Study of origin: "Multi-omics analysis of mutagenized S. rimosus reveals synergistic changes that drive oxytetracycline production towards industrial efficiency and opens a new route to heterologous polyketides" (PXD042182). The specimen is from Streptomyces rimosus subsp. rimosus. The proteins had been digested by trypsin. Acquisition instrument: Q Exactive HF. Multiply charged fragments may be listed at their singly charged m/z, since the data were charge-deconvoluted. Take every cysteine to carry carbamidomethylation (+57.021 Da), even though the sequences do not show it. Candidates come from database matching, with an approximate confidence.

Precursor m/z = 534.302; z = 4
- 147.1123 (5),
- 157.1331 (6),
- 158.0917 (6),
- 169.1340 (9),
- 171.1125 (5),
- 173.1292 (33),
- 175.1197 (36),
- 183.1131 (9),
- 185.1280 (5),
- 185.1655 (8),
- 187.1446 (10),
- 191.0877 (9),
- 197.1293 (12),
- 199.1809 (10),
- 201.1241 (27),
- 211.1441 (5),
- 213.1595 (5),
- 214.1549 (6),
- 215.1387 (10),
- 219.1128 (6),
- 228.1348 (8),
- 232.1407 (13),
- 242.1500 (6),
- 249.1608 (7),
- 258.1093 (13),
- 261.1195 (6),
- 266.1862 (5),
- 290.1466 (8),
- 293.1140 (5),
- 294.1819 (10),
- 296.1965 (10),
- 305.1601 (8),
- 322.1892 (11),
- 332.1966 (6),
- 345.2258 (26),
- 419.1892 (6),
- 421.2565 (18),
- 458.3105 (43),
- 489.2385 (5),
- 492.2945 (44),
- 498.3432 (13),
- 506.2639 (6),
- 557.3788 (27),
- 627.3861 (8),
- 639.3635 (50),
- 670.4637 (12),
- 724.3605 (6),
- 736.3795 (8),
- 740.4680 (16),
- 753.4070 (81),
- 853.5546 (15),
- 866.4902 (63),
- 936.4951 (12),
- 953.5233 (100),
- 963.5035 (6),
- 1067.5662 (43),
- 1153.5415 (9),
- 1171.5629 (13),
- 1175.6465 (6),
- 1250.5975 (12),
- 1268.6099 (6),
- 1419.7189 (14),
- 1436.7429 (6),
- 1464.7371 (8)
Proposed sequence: QIKDEIFHCPPVLVLIGR (99%)
Mods: only the fixed ones; Molecular formula: C98H160N26O25S; Calculated monoisotopic mass: 2133.1769 Da; Intensity explained: 25%; Backbone bonds with an ion: 10 of 17; Protein match: Response regulatory protein (SRIMR7_30270, A0ABY3Z808); Species: Streptomyces rimosus; Observed mass: 2133.179 Da; Order taken from the database: Q1-I2, K3-H8, P11-V12
Peaks accounted for: [(175.1197, "y1"), (232.1407, "y2"), (345.2258, "y3"), (458.3105, "y4"), (557.3788, "y5"), (670.4637, "y6"), (242.1500, "b2"), (506.2639, "b8 2+"), (1171.5629, "b9"), (1268.6099, "b10"), (1464.7371, "b12"), (158.0917, "y1-NH3"), (1153.5415, "b9-H2O"), (1250.5975, "b10-H2O"), (724.3605, "b12-NH3 2+"), (214.1549, "a2"), (1436.7429, "a12"), (294.1819, "internal PPV")]